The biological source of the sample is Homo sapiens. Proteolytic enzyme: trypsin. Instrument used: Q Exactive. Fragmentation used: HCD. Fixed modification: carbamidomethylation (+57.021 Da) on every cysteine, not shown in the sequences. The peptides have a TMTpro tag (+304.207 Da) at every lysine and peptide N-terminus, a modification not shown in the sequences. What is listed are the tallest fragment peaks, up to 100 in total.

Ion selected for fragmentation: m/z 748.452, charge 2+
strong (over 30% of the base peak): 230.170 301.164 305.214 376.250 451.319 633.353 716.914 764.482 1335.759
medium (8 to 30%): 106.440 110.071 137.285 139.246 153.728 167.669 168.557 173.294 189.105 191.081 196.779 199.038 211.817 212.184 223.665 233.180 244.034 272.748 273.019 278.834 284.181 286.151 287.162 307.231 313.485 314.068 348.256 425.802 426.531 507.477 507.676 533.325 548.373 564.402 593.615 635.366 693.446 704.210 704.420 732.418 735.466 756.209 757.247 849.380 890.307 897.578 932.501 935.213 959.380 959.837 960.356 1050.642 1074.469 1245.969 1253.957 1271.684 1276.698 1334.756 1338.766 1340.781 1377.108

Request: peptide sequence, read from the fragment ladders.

In neutral form, the 2+ precursor at m/z 748.452 has a mass of 1494.889 Da.

y fragments, read from the C-terminus, starting with one water and one proton (19.018):
y1 451.319: +432.301 = K(+304.21)
y2 564.402: +113.083 = L/I
y3 693.446: +129.044 = E
y4 764.482: +71.036 = A
The gap from the last y ion to the whole peptide (MH+) is 731.41, which corresponds to a gap (residues unknown)

Here is the b series, read from the N-terminus and starting from a proton (1.007):
b1 376.250: +375.243 = A with the terminal +304.21
b3 633.353: +257.103 = perhaps A + W, or C(+57.02) + P, or E + Q (order unknown)
b4 732.418: +99.065 = V
b6 932.501: +200.083 = perhaps A + E (order unknown)
Delta mass, final b ion to full peptide (MH+ minus water): 545.39 = perhaps K(+304.21) + L/I (order unknown)

These steps get as far as A[gap 257.103]VAELK, leaving the gaps open. L = Leu or Ile.

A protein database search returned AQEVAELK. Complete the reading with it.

The gap of 257.103 is QE, calculated 257.101.
The peptide's calculated mass is 1494.890 Da.

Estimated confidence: near certain, 99%
Fragment annotation: 451.319 is y1; 305.214 is tag ion; 376.250 is b1; 764.482 is y4; 633.353 is b3; 564.402 is y2; 932.501 is b6; 693.446 is y3; 732.418 is b4; 348.256 is a1; 704.420 is a4